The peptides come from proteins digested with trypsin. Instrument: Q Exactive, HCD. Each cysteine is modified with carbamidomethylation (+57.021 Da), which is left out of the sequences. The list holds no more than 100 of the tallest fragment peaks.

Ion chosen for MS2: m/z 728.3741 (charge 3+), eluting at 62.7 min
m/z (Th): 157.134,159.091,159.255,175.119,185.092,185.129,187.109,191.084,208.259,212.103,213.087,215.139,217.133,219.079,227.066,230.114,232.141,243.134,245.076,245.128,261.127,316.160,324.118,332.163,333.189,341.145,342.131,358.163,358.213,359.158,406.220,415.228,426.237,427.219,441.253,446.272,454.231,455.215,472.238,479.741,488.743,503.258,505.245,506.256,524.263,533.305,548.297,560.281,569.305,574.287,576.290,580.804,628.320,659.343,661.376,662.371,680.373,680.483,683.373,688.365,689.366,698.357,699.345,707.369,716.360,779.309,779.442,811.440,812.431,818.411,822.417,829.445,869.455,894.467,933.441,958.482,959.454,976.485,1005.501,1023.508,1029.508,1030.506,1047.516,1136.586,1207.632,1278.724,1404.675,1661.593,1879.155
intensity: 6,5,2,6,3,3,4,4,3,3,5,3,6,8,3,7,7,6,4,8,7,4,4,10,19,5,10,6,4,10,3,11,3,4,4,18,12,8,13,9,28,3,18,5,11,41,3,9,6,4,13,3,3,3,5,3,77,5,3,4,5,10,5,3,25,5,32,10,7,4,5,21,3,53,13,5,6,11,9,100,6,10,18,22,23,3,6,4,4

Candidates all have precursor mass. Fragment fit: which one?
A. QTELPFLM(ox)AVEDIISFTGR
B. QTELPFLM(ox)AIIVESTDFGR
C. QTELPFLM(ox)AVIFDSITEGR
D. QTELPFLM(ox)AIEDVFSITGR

(D)

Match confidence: 99%
Peak annotations: {"1023.508": "y9", "680.373": "y6", "894.467": "y8", "533.305": "y5", "779.442": "y7", "716.360": "b6", "1207.632": "y11", "1136.586": "y10", "829.445": "b7", "333.189": "y3", "505.245": "int. PFLM(ox)", "446.272": "y4", "1047.516": "b9", "472.238": "b4", "454.231": "b4-H2O", "976.485": "b8", "811.440": "b7-H2O", "698.357": "b6-H2O", "342.131": "b3-NH3", "359.158": "b3", "332.163": "int. LM(ox)A", "1005.501": "y9-H2O", "219.079": "int. M(ox)A", "455.215": "b4-NH3", "245.128": "int. PF", "230.114": "b2", "261.127": "int. LM(ox)", "232.141": "y2", "157.134": "int. AI-CO", "243.134": "int. EL", "1404.675": "b12", "175.119": "y1", "358.163": "int. IED", "959.454": "b8-NH3", "217.133": "int. PF-CO", "1029.508": "b9-H2O", "689.366": "int. PFLM(ox)AI", "341.145": "b3-H2O", "213.087": "b2-NH3", "316.160": "y3-NH3", "358.213": "int. LPF", "245.076": "int. ED", "688.365": "a6", "191.084": "int. M(ox)A-CO", "212.103": "b2-H2O", "227.066": "int. ED-H2O", "215.139": "int. IT", "503.258": "y9-H2O++", "185.129": "int. AI"}